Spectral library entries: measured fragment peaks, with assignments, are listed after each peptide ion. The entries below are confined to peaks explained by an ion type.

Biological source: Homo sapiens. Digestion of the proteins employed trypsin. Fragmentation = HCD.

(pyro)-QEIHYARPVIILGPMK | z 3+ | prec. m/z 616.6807
197.128 6 int. PV
375.207 13 y3
432.228 22 y4
441.217 10 b7++
463.231 22 a4
491.225 35 b4
498.959 45 y13+++
536.657 6 y14+++
536.990 7 y14+++ M+1
539.277 19 b9++
545.314 16 y5
562.356 8 y10++
595.820 56 b10++
597.872 34 y11++
611.007 6 prec-NH3+++
626.297 7 a5
652.363 55 b11++
654.282 11 b5
658.393 12 y6
679.405 100 y12++
708.899 12 b12++
725.329 6 b6
737.415 64 b13++
747.934 31 y13++
771.480 9 y7
851.451 6 b15++
967.607 10 y9
1190.628 11 b10
1303.715 8 b11
1473.834 17 b13
Confidence in the match: almost certain

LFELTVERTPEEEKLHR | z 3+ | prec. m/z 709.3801
120.080 24 immonium F
175.119 34 y1
201.123 7 int. TV
215.139 8 int. LT
229.117 10 int. VE
233.164 72 a2
243.134 5 int. EL
249.123 6 int. FE-CO
261.159 26 b2
277.118 13 int. FE
312.178 5 y2
390.201 23 b3
425.261 5 y3
553.359 6 y4
647.845 11 y10++
682.401 6 y5
712.367 8 y11++
761.899 32 y12++
803.422 10 y13-H2O++
811.443 5 y6
812.423 78 y13++
859.968 6 y14-H2O++
860.454 8 y14-NH3++
868.966 78 y14++
924.485 16 y15-H2O++
933.487 100 y15++
1007.021 43 y16++
1037.534 12 y8
1138.591 6 y9
Confidence in the match: almost certain

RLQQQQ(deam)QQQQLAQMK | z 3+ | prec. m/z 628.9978
257.124 22 int. QQ
258.109 8 int. QQ(deam)
263.659 9 b4++
270.192 30 b2
278.153 32 y2
313.187 8 int. QLA
327.688 14 b5++
388.201 9 y3-H2O
389.186 24 y3-NH3
392.209 12 b6++
398.251 88 b3
406.214 29 y3
447.231 9 b7-H2O++
477.249 84 y4
526.308 89 b4
584.296 12 b9++
590.336 65 y5
648.324 9 b10++
654.371 68 b5
701.365 31 y6-NH3
718.390 72 y6
783.409 100 b6
829.425 30 y7-NH3
846.452 62 y7
911.466 53 b7
957.484 34 y8-NH3
974.508 33 y8
1039.535 35 b8
1085.530 10 y9-NH3
1167.579 11 b9
Confidence in the match: almost certain